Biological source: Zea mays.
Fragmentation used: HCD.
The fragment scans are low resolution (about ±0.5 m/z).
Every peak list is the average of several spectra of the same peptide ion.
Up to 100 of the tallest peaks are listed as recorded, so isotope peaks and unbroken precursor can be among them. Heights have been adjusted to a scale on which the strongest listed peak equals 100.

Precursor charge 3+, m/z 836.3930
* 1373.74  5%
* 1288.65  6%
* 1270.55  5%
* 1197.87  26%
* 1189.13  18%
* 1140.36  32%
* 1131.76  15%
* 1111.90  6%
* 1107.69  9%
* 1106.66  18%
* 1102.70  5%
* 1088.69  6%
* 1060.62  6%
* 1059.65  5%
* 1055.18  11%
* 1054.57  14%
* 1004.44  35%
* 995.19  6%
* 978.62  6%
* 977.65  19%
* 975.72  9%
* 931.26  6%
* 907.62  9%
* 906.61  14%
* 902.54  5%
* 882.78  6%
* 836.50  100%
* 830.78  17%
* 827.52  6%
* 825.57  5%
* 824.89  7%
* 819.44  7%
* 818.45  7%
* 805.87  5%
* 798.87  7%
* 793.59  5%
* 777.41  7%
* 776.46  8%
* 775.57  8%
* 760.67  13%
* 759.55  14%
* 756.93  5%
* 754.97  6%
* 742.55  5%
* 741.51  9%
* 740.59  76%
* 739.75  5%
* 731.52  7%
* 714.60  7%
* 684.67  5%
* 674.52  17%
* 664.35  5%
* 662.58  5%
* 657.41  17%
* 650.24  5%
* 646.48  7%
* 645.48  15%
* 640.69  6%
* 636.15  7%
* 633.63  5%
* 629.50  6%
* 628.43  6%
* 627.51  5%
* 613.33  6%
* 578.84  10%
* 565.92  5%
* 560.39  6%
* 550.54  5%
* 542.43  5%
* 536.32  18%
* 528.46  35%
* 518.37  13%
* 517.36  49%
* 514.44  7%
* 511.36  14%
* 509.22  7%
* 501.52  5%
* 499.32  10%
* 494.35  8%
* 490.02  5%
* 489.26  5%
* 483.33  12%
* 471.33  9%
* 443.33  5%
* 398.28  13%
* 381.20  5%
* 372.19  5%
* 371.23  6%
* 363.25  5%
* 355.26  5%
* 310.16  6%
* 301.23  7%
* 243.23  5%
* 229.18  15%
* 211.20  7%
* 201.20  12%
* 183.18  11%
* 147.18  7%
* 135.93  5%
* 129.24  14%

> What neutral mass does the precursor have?
M = (m/z − 1.00728) × 3 = 2506.157 Da.

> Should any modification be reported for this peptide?
No modification to report.

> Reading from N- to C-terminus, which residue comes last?
Lysine (K).

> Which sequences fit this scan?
{"IDGNTGGEDRDASIEAFNKPGSEK": 0.99}

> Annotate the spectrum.
147.18 [y1] | 363.25 [y3] | 517.36 [y5] | 645.48 [y6] | 759.55 [y7] | 906.61 [y8] | 977.65 [y9] | 1106.66 [y10] | 824.89 [y15^2] | 882.78 [y16^2] | 975.72 [y18^2] | 1004.44 [y19^2] | 1054.57 [y20^2] | 1111.90 [y21^2] | 1140.36 [y22^2] | 1197.87 [y23^2] | 798.87 [y23^3] | 229.18 [b2] | 565.92 [b11^2] | 1288.65 [b13] | 129.24 [y1-H2O] | 499.32 [y5-H2O] | 627.51 [y6-H2O] | 628.43 [y6-NH3] | 1088.69 [y10-H2O] | 995.19 [y19-H2O^2] | 211.20 [b2-H2O] | 483.33 [b5-H2O] | 756.93 [b15-H2O^2] | 201.20 [a2] | 830.78 [parent-H2O^3] | 518.37 [y5 13C] | 646.48 [y6 13C] | 907.62 [y8 13C] | 978.62 [y9 13C] | 1107.69 [y10 13C]

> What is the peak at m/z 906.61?
The peak at m/z 906.61 belongs to y8, i.e. the last 8 residues (FNKPGSEK), charge 1+.